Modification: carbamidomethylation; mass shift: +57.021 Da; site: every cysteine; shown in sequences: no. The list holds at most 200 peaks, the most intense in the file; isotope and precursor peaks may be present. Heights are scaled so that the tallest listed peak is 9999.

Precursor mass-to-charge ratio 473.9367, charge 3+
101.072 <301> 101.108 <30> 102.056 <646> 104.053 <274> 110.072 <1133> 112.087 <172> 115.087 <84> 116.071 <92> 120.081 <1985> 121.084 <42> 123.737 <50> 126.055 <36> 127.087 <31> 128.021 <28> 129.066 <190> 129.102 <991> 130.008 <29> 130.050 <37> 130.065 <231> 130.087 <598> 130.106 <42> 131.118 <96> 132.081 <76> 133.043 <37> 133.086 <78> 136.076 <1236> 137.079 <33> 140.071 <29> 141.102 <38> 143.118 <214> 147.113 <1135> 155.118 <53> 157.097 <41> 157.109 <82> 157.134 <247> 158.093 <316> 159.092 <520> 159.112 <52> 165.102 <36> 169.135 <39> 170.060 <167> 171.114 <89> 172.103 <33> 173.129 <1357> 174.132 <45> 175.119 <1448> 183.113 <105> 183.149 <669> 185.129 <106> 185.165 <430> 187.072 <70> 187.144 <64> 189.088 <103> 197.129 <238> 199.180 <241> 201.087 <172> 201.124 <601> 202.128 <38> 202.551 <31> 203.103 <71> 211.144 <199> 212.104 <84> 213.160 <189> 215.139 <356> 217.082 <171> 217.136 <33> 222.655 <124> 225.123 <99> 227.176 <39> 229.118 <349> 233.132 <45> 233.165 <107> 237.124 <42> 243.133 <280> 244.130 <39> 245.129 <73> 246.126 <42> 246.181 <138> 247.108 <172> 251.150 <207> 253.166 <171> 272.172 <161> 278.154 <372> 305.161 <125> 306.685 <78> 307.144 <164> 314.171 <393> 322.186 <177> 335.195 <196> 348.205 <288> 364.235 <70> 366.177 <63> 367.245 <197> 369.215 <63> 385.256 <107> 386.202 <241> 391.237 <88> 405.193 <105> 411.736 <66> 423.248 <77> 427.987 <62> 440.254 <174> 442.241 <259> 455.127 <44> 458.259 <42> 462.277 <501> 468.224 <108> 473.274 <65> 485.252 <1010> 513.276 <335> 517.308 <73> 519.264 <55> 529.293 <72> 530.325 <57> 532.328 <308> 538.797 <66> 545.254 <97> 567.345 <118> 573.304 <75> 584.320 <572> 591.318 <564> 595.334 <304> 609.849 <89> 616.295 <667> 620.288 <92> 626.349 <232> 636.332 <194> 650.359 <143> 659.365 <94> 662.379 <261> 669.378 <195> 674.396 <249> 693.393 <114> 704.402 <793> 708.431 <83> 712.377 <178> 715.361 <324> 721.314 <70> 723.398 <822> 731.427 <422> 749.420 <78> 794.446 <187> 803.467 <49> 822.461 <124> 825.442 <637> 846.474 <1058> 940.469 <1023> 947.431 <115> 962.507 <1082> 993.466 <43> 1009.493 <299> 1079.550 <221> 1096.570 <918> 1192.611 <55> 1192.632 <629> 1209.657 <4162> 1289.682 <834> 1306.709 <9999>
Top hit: LPLRPMQVYFR
Confidence in the match: 0.99
PTMs: none
Formula: C67H106N18O14S
Calculated monoisotopic mass: 1418.7857 Da
Intensity explained: 52%
Protein match: Rab geranylgeranyl transferase component A, putative (Tb09.160.4680, Q38ET8)
Position in protein: 70-80
Matched peaks:
* 101.072 = imm(Q)
* 104.053 = imm(M)
* 112.087 = imm(R-NH3)
* 120.081 = imm(F)
* 121.084 = imm(F) isotope
* 136.076 = imm(Y)
* 137.079 = imm(Y) isotope
* 157.109 = y1-H2O+
* 158.093 = y1-NH3+
* 175.119 = y1+
* 183.149 = a2+
* 211.144 = b2+
* 243.133 = y3++
* 305.161 = y2-NH3+
* 322.186 = y2+
* 367.245 = int PLR
* 468.224 = y3-NH3+
* 485.252 = y3+
* 584.320 = y4+
* 595.334 = int PLRPM
* 708.431 = b6+
* 712.377 = y5+
* 723.398 = int PLRPMQ
* 940.469 = y7+
* 1079.550 = y8-NH3+
* 1096.570 = y8+
* 1192.632 = y9-NH3+
* 1209.657 = y9+
* 1289.682 = y10-NH3+
* 1306.709 = y10+

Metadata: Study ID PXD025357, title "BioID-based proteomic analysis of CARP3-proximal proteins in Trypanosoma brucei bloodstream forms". Organism: Trypanosoma brucei. Recorded for this sample: material: cells; time: bloodstream form. Protease used: trypsin. The instrument was Q Exactive. The software merged each recognised isotope cluster into one peak at charge 1.